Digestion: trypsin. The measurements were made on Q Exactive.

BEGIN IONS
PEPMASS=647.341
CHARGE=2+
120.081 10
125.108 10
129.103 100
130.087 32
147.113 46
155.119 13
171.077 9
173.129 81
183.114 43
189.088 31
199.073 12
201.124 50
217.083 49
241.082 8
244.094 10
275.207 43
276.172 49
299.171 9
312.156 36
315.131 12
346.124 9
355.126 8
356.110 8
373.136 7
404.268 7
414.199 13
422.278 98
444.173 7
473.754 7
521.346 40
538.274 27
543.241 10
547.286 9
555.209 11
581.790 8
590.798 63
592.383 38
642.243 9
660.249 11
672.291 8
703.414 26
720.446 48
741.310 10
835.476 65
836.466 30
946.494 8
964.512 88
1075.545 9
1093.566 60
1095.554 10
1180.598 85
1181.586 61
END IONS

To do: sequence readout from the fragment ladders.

A neutral mass of 1292.667 Da follows from the precursor at m/z 647.341 with charge 2+.

y series (read from the C-terminus; start 19.018, water plus a proton):
y1 147.113: +128.095 = K
y2 275.207: +128.094 = K
y3 422.278: +147.071 = F
y4 521.346: +99.068 = V
y5 592.383: +71.037 = A
y6 720.446: +128.063 = Q
y7 835.476: +115.030 = D
y8 964.512: +129.036 = E
y9 1093.566: +129.054 = E
y10 1180.598: +87.032 = S
From the final y ion to the whole peptide (MH+): 113.08 = L/I

Matched peptide: LSEEDQAVFKK. Calculated mass: 1292.661 Da. These steps cannot tell L from I.

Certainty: confident, 99%
Explained peaks:
- 129.103: y1-H2O
- 422.278: y3
- 964.512: y8
- 1180.598: y10
- 173.129: a2
- 835.476: y7
- 590.798: y10++
- 1093.566: y9
- 201.124: b2
- 276.172: internal FK
- 217.083: internal SE
- 720.446: y6
- 147.113: y1
- 275.207: y2
- 183.114: b2-H2O
- 521.346: y4
- 592.383: y5
- 312.156: b3-H2O
- 130.087: y1-NH3
- 189.088: internal SE-CO
- 538.274: y9-H2O++
- 703.414: y6-NH3
- 414.199: internal DQAV
- 199.073: internal SE-H2O
- 315.131: internal DQA
- 120.081: Imm-F
- 244.094: internal DQ
- 1075.545: y9-H2O
- 346.124: internal SEE
- 299.171: internal QAV
- 547.286: y9++
- 355.126: internal EDQ-H2O
- 946.494: y8-H2O
- 581.790: y10-H2O++
- 473.754: y8-H2O++
- 444.173: internal EDQA
- 373.136: internal EDQ
- 404.268: y3-H2O